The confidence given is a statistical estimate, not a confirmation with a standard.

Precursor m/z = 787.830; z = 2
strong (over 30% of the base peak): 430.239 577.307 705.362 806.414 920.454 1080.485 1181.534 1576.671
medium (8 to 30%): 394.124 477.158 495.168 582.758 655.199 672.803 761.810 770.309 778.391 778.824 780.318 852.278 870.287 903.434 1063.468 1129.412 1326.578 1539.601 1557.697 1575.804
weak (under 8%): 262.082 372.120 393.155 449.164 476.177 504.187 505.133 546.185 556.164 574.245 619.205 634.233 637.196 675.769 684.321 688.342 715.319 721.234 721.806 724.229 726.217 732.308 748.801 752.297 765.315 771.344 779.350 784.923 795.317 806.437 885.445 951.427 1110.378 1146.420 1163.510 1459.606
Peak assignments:
mz,ion
430.239,y4
577.307,y5
705.362,y6
806.414,y7
920.454,y8
1080.485,y9
1181.534,y10
672.803,y11^2
1459.606,y12
394.124,b3
495.168,b4
655.199,b5
870.287,b7
688.342,y6-17
903.434,y8-17
1063.468,y9-17
1163.510,y10-18
582.758,y10-17^2
1326.578,y11-18
721.806,y12-17^2
477.158,b4-18
637.196,b5-18
852.278,b7-18
778.824,precursor-18^2
262.082,int TC(+57.02)
504.187,int C(+57.02)NTQ
Candidates:
  DDYTC(+57.02)NTQFPSAR (prob. 0.99)
Mods: carbamidomethylation on C5; Residues whose order the peaks leave open: P10-R13

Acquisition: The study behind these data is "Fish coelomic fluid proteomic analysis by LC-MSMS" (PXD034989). Proteolysis: trypsin. Instrument | timsTOF Pro.